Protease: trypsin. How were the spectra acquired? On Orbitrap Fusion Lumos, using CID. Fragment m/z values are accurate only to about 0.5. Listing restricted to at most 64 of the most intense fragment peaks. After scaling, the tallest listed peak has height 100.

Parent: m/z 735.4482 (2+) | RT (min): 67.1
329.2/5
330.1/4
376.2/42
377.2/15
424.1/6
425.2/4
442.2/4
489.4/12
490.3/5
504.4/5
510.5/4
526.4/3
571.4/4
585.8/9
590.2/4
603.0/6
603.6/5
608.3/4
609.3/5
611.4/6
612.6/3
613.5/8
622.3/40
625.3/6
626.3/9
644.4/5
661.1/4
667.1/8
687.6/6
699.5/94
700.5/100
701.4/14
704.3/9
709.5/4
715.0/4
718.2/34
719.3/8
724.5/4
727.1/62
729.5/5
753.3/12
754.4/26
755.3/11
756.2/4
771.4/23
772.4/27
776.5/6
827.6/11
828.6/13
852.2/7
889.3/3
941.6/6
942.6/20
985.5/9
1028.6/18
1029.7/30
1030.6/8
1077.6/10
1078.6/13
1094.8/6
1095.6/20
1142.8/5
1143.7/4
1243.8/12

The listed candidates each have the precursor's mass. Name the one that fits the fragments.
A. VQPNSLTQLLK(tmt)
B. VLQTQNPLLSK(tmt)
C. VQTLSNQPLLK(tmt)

C, that is, VQTLSNQPLLK(tmt). How many b and y ions does each candidate match? 5 for A, 4 for B and 12 for C.

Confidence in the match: very strong
Fragment assignments:
- b3, 329.2
- y1, 376.2
- y1 M+1, 377.2
- b4-H2O, 424.1
- b4, 442.2
- y2, 489.4
- y2 M+1, 490.3
- y8²⁺, 571.4
- y9²⁺, 622.3
- b6-H2O, 625.3
- b6-NH3, 626.3
- y4, 699.5
- b7-H2O, 753.3
- b7-NH3, 754.4
- b7-NH3 M+1, 755.3
- b7, 771.4
- y5, 827.6
- y6, 941.6
- y7, 1028.6
- b10-NH3, 1077.6
- b10, 1094.8